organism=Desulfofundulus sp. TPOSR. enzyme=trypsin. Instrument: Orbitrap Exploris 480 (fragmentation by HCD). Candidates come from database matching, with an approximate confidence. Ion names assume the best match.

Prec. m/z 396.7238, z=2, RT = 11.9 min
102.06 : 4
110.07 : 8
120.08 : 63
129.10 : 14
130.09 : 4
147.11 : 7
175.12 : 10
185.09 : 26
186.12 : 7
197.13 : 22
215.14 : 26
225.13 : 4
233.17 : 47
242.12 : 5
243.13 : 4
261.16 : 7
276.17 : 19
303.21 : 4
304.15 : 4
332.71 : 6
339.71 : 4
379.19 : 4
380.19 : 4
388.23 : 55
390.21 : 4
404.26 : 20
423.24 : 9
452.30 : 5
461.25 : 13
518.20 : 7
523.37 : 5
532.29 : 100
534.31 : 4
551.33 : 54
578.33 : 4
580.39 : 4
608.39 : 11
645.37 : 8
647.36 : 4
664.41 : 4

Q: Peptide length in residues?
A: Number of residues: 7.

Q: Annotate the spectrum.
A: 175.12 = y1+ +R | 390.21 = y3+ +TN | 461.25 = y4+ +A | 532.29 = y5+ +A | 645.37 = y6+ +I | 261.16 = b2+ +FI | 233.17 = a2+ | 120.08 = imm F

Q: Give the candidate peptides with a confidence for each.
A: FIAATNR
Probability correct: 0.95

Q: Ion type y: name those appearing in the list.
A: y1, y3, y4, y5 and y6.

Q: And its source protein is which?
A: PAS domain-containing protein (GFC01_00120, A0A6N7IL91, Desulfofundulus thermobenzoicus), residues 382 to 388; the same sequence is also encoded elsewhere (other genes: 3).

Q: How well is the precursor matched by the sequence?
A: Using the theoretical m/z of 396.7218, one obtains an error of +5.1 ppm.

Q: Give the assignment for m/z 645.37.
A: The identity of the m/z 645.37 peak is y6+: the last 6 residues (IAATNR), charge 1+.